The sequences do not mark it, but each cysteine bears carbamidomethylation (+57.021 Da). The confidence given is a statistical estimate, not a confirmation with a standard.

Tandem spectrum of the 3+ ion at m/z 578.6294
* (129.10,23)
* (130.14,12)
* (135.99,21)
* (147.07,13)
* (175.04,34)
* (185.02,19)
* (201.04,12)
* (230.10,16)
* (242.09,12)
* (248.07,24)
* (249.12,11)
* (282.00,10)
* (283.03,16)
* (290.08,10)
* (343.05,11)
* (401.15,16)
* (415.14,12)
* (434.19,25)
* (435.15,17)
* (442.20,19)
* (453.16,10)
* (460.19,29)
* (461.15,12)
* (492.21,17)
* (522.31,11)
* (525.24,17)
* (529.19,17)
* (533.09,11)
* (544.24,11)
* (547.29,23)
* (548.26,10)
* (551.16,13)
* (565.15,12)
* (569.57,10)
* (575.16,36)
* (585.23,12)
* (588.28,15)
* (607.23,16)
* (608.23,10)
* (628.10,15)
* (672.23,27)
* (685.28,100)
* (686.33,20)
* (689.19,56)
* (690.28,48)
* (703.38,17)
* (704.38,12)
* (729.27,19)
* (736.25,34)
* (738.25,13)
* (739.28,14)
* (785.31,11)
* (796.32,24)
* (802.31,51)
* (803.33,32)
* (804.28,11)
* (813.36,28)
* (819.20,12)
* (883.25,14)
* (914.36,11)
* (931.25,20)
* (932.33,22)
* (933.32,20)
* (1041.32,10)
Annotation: 175.04 y1, 230.10 a2, 290.08 y2, 442.20 b4, 460.19 y4, 461.15 y4 M+1, 525.24 b5-H2O, 575.16 y5, 672.23 b6-H2O or y6-NH3, 689.19 y6, 703.38 y12 2+, 739.28 y13 2+, 785.31 b7-H2O or y7-NH3, 802.31 y7, 914.36 b8-H2O or y8-NH3, 932.33 b8
Interpretation: KEAITM[Oxidation]LEINDAVDR 0.99
Modified residues: oxidation on M6 | Calculated mass: 1732.8666 Da | Precursor error: -0.1 ppm | Share of listed intensity explained: 30% | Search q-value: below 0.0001 | From protein: ATP-dependent zinc metalloprotease FtsH (ftsH, Q10W04) | Location: 398-412 | Residues whose order the peaks leave open: K1-E2, T5-E8, A12-V13

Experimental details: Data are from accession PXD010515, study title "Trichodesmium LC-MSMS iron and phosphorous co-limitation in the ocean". The sample was sourced from Trichodesmium erythraeum IMS101. Sample details: strain: IMS101. enzyme=trypsin. Spectra were acquired on Orbitrap Fusion. Low-resolution MS/MS; allow 0.5 m/z on fragment masses.